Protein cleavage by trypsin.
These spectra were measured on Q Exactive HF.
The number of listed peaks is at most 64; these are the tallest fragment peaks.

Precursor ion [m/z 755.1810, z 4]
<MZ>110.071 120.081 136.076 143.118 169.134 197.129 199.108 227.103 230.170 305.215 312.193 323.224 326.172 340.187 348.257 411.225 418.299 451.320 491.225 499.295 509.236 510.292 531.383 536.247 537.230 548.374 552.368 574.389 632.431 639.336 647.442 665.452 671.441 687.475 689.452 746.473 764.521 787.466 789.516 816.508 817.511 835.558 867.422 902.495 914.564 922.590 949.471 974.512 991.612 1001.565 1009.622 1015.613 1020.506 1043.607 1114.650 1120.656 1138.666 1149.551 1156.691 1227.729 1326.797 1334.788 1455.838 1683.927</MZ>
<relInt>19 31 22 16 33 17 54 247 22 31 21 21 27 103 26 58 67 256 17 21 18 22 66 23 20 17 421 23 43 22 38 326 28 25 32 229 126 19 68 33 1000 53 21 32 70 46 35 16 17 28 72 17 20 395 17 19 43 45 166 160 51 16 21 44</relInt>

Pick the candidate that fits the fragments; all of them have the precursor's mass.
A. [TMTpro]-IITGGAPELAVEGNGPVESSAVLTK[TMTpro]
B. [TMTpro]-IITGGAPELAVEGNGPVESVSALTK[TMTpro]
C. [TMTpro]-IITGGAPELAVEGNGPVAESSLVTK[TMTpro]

A fits best.

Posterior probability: 99%
Matched peaks: 451.320 = y1 | 552.368 = y2 | 665.452 = y3 | 764.521 = y4 | 835.558 = y5 | 922.590 = y6 | 1009.622 = y7 | 1138.666 = y8 | 1334.788 = y10 | 418.299 = b1 | 531.383 = b2 | 632.431 = b3 | 689.452 = b4 | 746.473 = b5 | 817.511 = b6 | 914.564 = b7 | 1043.607 = b8 | 1156.691 = b9 | 1227.729 = b10 | 1326.797 = b11 | 1455.838 = b12 | 1683.927 = b15 | 647.442 = y3-H2O | 991.612 = y7-H2O | 1120.656 = y8-H2O | 671.441 = b4-H2O | 789.516 = a6 | 1015.613 = a8 | 169.134 = int. PV-CO | 197.129 = int. PV | 199.108 = int. PE-CO | 227.103 = int. PE | 326.172 = int. PVE | 340.187 = int. PEL | 411.225 = int. APEL | 510.292 = int. PELAV | 639.336 = int. PELAVE | 305.215 = tag ion
Probable second peptide in the scan: [TMTpro]-GHYTEGAELVDSVLDVVR (3+, m/z 755.07): 499.295 = b2 | 787.466 = y7 | 902.495 = y8 | 949.471 = b6 | 1001.565 = y9 | 1020.506 = b7 | 1114.650 = y10 | 1149.551 = b8